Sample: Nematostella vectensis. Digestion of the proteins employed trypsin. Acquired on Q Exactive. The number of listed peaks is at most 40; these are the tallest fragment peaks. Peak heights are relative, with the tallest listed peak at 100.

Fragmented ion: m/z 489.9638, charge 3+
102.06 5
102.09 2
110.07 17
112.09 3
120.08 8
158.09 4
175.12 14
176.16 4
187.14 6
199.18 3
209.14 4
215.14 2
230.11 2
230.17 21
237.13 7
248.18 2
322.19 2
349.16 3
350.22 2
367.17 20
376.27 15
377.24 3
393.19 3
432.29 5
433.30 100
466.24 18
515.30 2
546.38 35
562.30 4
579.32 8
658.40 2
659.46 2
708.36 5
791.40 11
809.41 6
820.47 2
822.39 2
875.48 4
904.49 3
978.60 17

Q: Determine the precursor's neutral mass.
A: 1466.870 Da, the result of (m/z minus 1.00728) times 3.

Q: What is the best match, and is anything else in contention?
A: TQHVIETLIGK[TMT6plex]
Assignment confidence: 99%
Other contenders: none

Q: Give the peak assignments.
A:
  376.27 y(1)
  433.30 y(2)
  546.38 y(3)
  659.46 y(4)
  230.11 b(2)
  367.17 b(3)
  466.24 b(4)
  579.32 b(5)
  708.36 b(6)
  809.41 b(7)
  349.16 b(3)-H2O
  562.30 b(5)-NH3
  791.40 b(7)-H2O
  904.49 b(8)-H2O
  187.14 int. TL-CO
  209.14 int. HV-CO
  215.14 int. TL
  237.13 int. HV
  350.22 int. HVI
  102.06 imm. E
  110.07 imm. H
  230.17 cleaved tag

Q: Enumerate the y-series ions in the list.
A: y1, y2, y3 and y4.